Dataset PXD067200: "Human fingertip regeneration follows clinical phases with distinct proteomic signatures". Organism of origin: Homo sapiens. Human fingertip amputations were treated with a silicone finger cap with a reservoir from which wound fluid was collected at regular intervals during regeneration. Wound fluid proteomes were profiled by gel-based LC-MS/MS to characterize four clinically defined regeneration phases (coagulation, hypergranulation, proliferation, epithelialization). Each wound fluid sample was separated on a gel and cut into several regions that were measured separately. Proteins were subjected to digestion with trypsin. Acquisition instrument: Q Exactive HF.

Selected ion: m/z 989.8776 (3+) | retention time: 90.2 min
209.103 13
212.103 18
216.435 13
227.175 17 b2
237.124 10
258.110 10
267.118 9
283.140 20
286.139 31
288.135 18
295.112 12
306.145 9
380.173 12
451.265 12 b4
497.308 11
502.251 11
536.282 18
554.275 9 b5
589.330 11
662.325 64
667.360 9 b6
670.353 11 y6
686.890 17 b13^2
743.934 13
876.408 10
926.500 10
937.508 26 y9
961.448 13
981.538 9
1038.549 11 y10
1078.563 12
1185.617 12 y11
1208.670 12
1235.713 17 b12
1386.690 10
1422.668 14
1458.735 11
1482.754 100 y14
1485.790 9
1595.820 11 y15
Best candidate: LLSHCLLVTLAAHLPAEFTPAVHASLDK - 90%
Chemical formula: C136H219N35O37S
Monoisotopic mass: 2966.6052 Da
Precursor mass error: +1.9 ppm
Matched intensity: 38%
Cleavages seen: 11 of 27
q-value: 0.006
Species: Homo sapiens
Neutral mass: 2966.611 Da
Residues the ladder does not order: S3-H4, L7-A12, P15-E17, P20-V22, H23-K28